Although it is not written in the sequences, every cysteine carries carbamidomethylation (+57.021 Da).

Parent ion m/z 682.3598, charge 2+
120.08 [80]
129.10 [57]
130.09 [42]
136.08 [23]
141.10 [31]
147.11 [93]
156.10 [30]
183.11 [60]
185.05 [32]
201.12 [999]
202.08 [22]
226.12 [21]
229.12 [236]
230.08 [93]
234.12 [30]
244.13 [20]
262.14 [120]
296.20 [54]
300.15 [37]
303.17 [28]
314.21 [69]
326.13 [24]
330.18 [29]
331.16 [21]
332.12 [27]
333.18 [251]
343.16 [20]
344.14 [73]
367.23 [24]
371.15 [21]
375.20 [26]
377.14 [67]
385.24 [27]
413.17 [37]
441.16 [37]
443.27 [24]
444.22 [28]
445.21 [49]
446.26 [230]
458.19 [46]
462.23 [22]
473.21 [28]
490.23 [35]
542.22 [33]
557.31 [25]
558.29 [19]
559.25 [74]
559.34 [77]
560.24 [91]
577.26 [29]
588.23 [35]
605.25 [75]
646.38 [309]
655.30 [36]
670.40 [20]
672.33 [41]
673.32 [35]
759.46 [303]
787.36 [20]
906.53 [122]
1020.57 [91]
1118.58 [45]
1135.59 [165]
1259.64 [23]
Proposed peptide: DLDNFLSIIADK
Match probability: 0.99
Modifications: none
Chemical formula: C61H98N14O21
Share of listed intensity explained: 81%
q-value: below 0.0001
Protein: Adenylosuccinate lyase (purB, P72478)
Residues: 116-127
Observed mass: 1362.705 Da
Stretches of unproven order: D1-L2
Fragment matches:
- imm(F), 120.08
- y1-H2O, 129.10
- y1-NH3, 130.09
- y1, 147.11
- a2, 201.12
- int(DN-CO), 202.08
- b2, 229.12
- int(DN), 230.08
- y2-H2O, 244.13
- y2, 262.14
- int(LSI-H2O), 296.20
- int(IAD), 300.15
- int(LSI), 314.21
- b3-H2O, 326.13
- y3, 333.18
- int(LDN), 343.16
- b3, 344.14
- int(NFL), 375.20
- int(DNF), 377.14
- int(SIIA), 385.24
- b4-NH3, 441.16
- y4, 446.26
- b4, 458.19
- int(NFLS), 462.23
- int(LDNF), 490.23
- y5, 559.34
- a5, 577.26
- b5-NH3, 588.23
- b5, 605.25
- y6, 646.38
- y7, 759.46
- b7-H2O, 787.36
- y8, 906.53
- y9, 1020.57
- y10-NH3, 1118.58
- y10, 1135.59

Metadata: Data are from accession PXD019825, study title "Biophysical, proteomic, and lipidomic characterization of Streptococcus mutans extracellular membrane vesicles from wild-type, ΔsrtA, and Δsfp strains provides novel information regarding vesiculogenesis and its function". The sample is from Streptococcus mutans serotype C. Sample details: material: cytoplasmic membrane; medium: Terleckyj defined medium; genotype: srtA deletion. The sample was digested using trypsin. The mass spectrometer was Q Exactive HF.